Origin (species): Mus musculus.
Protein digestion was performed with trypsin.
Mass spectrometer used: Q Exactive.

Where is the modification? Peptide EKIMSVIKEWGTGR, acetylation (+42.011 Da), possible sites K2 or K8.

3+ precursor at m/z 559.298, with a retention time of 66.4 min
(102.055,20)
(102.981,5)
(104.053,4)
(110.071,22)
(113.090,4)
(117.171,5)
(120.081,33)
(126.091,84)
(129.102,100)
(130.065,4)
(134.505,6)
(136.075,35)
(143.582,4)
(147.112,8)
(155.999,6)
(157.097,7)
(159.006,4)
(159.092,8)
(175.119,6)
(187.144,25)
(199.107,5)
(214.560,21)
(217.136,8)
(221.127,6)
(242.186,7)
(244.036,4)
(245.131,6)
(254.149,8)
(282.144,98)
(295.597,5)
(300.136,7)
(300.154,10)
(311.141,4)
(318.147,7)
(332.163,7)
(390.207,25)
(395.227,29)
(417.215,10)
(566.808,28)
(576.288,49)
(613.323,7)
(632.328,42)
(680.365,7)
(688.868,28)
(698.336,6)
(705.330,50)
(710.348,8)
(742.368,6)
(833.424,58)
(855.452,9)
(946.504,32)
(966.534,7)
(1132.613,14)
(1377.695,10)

y(11)^2+ at 632.328, y(7) at 833.424 and y(8) at 946.504: consistent with K2, not with K8. Result: site K2, EK[+42.0106]IMSVIKEWGTGR.

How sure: near certain, 99%
Peak labels: 282.144 b(2)-18; 126.091 Imm-K(ac)-17; 833.424 y(7); 705.330 y(6); 576.288 y(5); 632.328 y(11)^2+; 946.504 y(8); 395.227 b(3)-18; 566.808 y(10)^2+; 688.868 y(12)^2+; 390.207 y(4); 102.055 a(1); 1132.613 y(10); 417.215 y(7)^2+; 300.154 b(2); 159.092 Imm-W; 217.136 int IM-28; 300.136 int MSV-18; 318.147 int MSV; 242.186 int IK; 332.163 int IMS; 175.119 y(1); 245.131 int IM; 104.053 Imm-M